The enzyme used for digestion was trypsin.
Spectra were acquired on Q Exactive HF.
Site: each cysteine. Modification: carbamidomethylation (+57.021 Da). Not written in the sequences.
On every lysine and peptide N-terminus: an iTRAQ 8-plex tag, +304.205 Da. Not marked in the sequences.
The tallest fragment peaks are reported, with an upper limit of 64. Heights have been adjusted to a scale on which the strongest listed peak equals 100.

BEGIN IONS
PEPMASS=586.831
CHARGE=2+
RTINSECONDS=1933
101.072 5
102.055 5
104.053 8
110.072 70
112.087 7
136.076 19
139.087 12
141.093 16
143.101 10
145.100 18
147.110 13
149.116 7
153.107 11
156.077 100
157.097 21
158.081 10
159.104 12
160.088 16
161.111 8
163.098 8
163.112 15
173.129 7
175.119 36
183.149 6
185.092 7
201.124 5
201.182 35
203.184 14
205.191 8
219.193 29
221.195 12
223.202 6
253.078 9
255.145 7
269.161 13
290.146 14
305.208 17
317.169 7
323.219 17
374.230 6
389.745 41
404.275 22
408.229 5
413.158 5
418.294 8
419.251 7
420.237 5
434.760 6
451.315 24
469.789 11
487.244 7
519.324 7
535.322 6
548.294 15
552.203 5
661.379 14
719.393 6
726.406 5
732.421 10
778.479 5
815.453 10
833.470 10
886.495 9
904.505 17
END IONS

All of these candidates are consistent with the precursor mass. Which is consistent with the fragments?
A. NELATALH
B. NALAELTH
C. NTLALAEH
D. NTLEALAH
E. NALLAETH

Pick A, NELATALH.

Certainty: near certain, 99%
Fragment annotation:
m/z 156.08: y_1
m/z 269.16: y_2
m/z 419.25: b_1
m/z 548.29: b_2
m/z 661.38: b_3
m/z 732.42: b_4
m/z 833.47: b_5
m/z 904.51: b_6
m/z 815.45: b_5-H2O
m/z 886.50: b_6-H2O
m/z 102.06: E immonium
m/z 110.07: H immonium